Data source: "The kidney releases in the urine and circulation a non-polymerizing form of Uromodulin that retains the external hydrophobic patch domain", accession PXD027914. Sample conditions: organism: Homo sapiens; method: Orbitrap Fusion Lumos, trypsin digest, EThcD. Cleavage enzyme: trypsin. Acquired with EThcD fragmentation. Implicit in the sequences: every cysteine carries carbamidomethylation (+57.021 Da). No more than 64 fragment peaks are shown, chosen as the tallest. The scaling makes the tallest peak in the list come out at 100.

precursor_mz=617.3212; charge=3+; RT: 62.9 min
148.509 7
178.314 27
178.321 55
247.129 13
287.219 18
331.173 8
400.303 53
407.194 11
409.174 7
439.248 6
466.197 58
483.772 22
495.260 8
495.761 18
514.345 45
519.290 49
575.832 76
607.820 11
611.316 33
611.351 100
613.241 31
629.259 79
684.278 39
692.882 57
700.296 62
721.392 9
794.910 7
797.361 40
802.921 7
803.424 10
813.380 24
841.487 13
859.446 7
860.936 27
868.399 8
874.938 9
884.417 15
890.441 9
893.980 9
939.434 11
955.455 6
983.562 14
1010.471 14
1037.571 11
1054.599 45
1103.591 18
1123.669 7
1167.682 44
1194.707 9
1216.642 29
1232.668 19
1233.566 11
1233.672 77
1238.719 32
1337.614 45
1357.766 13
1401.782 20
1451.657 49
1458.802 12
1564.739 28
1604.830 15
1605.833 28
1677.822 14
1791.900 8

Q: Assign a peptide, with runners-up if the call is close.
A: RIINEPTAAALAYGM[Oxidation]DK
Probability: 99%

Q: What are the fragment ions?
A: 409.174 is y3; 466.197 is y4; 629.259 is y5; 700.296 is y6; 813.380 is y7; 407.194 is y7 2+; 884.417 is y8; 955.455 is y9; 613.241 is z5; 684.278 is z6; 797.361 is z7; 868.399 is z8; 939.434 is z9; 1010.471 is z10; 1337.614 is z13; 1451.657 is z14; 1564.739 is z15; 1677.822 is z16; 483.772 is b9 2+; 1037.571 is b10; 519.290 is b10 2+; 575.832 is b11 2+; 611.351 is b12 2+; 692.882 is b13 2+; 721.392 is b14 2+; 794.910 is b15 2+; 287.219 is c2; 400.303 is c3; 514.345 is c4; 841.487 is c7; 983.562 is c9; 1054.599 is c10; 1167.682 is c11; 1238.719 is c12; 1401.782 is c13; 1458.802 is c14; 1605.833 is c15; 803.424 is c15 2+; 860.936 is c16 2+; 247.129 is z2+H; 439.248 is b8-H2O 2+; 1604.830 is c15-H; 611.316 is prec-H2O 3+

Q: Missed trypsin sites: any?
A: 1 (after R1).